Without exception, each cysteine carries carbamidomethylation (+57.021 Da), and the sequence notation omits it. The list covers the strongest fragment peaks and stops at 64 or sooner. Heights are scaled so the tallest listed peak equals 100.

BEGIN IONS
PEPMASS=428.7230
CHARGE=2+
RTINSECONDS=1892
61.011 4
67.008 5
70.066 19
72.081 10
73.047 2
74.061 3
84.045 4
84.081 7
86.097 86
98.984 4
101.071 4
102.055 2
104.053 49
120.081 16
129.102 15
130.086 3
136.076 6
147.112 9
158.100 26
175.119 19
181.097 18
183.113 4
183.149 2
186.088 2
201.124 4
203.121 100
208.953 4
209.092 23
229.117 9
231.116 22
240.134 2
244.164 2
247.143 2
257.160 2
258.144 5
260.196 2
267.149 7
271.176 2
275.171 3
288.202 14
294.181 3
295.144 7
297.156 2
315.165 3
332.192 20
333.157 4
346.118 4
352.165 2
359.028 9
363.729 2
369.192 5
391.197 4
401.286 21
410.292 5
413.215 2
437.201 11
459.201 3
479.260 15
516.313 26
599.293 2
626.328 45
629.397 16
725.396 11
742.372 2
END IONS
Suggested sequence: MVFFGQK (prob. 99%)
Chemical formula: C41H61N9O9S; Mass error: +0.2 ppm; Bond coverage: 6 of 6; From protein: Valine--tRNA ligase (NEZAVI_LOCUS2904, A0A9P0H341); Protein positions: 613-619; Protein's organism: Nezara viridula; Measured neutral mass: 855.431 Da
Peak labels: {"immonium V": 72.081, "immonium Q-NH3": 84.045, "immonium K-NH3": 84.081, "immonium Q": 101.071, "immonium M": 104.053, "immonium F": 120.081, "y_1-H2O": 129.102, "y_1-NH3": 130.086, "y_1": 147.112, "internal-GQ": 186.088, "a_2": 203.121, "b_2": 231.116, "y_4++": 240.134, "internal-VF": 247.143, "y_2-H2O": 257.160, "y_2-NH3": 258.144, "internal-FF-CO": 267.149, "y_2": 275.171, "internal-FF": 295.144, "y_3-NH3": 315.165, "y_3": 332.192, "internal-FGQ": 333.157, "internal-FFG": 352.165, "y_4": 479.260, "y_5": 626.328, "y_6": 725.396}

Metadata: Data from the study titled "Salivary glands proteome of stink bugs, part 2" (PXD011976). Sample species: Nezara viridula. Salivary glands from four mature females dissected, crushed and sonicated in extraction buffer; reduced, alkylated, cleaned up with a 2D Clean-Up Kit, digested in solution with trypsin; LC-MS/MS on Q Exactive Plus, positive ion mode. Sample conditions: material: salivary glands; sex and stage: mature female; extract: soluble protein extract, trypsin digest. The protease here was trypsin. Mass spectrometer: Q Exactive Plus.